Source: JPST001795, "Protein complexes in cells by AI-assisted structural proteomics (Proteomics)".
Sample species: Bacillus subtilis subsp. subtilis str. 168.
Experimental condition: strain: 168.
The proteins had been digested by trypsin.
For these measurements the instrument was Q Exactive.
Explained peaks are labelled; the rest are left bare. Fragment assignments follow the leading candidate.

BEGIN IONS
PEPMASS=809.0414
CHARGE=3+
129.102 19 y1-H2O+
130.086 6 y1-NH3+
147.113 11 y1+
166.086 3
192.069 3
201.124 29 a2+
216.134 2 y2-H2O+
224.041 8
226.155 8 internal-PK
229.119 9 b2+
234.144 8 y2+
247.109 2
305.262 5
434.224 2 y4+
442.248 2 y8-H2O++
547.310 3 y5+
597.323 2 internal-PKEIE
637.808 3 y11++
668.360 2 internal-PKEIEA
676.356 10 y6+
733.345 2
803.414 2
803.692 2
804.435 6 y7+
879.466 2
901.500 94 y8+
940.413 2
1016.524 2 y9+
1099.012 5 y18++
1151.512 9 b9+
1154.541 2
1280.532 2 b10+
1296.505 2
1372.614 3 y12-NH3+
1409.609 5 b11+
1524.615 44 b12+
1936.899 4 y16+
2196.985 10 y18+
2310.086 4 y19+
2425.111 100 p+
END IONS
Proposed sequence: DIMEYRDLDEEDPKEIEASK
P(correct): 99%
Mods: none
Calculated monoisotopic mass: 2424.1003 Da
Observed mass: 2424.102 Da
Order not fixed by the main ion series: M3-E4, Y5-D9, E17-A18